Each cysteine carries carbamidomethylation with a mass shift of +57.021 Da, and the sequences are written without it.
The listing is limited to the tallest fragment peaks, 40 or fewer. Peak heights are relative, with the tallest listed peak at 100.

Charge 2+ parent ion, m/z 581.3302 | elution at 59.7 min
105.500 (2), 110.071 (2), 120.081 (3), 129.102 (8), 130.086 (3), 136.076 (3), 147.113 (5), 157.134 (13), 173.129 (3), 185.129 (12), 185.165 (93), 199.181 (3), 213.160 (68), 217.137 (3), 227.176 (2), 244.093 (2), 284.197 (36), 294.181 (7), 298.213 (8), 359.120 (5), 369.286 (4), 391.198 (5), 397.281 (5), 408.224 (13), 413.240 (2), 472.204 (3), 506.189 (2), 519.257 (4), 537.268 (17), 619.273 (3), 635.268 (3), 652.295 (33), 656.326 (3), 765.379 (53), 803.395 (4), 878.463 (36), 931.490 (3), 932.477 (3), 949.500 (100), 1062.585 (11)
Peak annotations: 949.500 -> y8, 185.165 -> a2, 213.160 -> b2, 765.379 -> y6, 284.197 -> b3, 878.463 -> y7, 652.295 -> y5, 537.268 -> y4, 408.224 -> y3, 157.134 -> int(LA-CO), 185.129 -> int(LA), 1062.585 -> y9, 129.102 -> y1-H2O, 298.213 -> int(LAL), 294.181 -> y2, 147.113 -> y1, 359.120 -> int(DEN), 397.281 -> b4, 391.198 -> y3-NH3, 369.286 -> a4, 519.257 -> y4-H2O, 472.204 -> int(LDEN), 120.081 -> F immonium, 932.477 -> y8-NH3, 931.490 -> y8-H2O, 199.181 -> int(LL-CO), 635.268 -> y5-NH3, 130.086 -> y1-NH3, 506.189 -> int(DENF), 227.176 -> int(LL), 413.240 -> int(ALLD), 244.093 -> int(EN)
Call: VLALLDENFK
Chance of being right: 99%
PTMs: none; Calculated monoisotopic mass: 1160.6441 Da; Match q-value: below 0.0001; Protein match: Alanine--tRNA ligase (alaS, A0AA86AMV1); Organism: Sulfurospirillum multivorans; Observed mass: 1160.646 Da

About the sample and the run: Species listed for the study: Sulfurospirillum multivorans and Sulfurospirillum cavolei NBRC 109482. Sample details: material: cells; extract: crude extract, short SDS gel cleanup. For digestion, trypsin was used. Acquired on Orbitrap Fusion with HCD.